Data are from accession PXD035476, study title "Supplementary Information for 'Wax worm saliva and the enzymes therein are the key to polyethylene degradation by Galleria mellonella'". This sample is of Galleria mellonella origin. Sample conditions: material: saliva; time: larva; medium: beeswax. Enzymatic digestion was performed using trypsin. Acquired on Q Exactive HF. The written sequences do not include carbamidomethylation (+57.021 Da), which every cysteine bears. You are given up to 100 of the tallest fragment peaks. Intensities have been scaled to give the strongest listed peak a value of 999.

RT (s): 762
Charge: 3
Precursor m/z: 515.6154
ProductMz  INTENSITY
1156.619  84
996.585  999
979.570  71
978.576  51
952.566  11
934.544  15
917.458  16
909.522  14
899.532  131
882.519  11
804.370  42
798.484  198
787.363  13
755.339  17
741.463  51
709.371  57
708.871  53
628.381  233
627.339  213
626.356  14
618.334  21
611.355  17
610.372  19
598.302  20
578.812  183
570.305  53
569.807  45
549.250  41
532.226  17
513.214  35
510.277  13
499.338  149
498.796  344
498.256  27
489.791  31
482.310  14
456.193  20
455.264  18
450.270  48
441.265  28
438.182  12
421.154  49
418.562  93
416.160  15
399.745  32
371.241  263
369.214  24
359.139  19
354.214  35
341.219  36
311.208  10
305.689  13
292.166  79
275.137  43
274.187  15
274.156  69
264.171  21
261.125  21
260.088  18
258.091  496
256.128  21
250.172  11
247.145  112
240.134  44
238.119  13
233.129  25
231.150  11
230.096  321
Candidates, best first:
1. KYPCPTGIEKPVR	99%
PTMs: only the fixed ones | Theoretical neutral mass: 1543.8181 Da | Precursor error: +4.1 ppm | Organism: Galleria mellonella | Observed mass: 1543.824 Da | Stretches of unproven order: V12-R13
Identified fragments:
274.187: y2+
371.241: y3+
499.338: y4+
250.172: y4++
628.381: y5+
741.463: y6+
798.484: y7+
399.745: y7++
899.532: y8+
450.270: y8++
996.585: y9+
498.796: y9++
1156.619: y10+
578.812: y10++
627.339: y11++
418.562: y11+++
708.871: y12++
292.166: b2+
549.250: b4+
804.370: b7+
917.458: b8+
354.214: y3-NH3+
482.310: y4-NH3+
610.372: y5-H2O+
611.355: y5-NH3+
305.689: y5-H2O++
441.265: y8-H2O++
978.576: y9-H2O+
489.791: y9-H2O++
569.807: y10-H2O++
618.334: y11-H2O++
274.156: b2-H2O+
275.137: b2-NH3+
532.226: b4-NH3+
264.171: a2+
230.096: internal-PC-CO
233.129: internal-YP-CO
238.119: internal-PTG-H2O
256.128: internal-PTG
258.091: internal-PC
261.125: internal-YP
359.139: internal-CPT
369.214: internal-PTGI
416.160: internal-CPTG
421.154: internal-YPC
456.193: internal-PCPT
498.256: internal-PTGIE
513.214: internal-PCPTG
626.356: internal-PTGIEK
570.305: y10-H2O++ isotope
709.371: y12++ isotope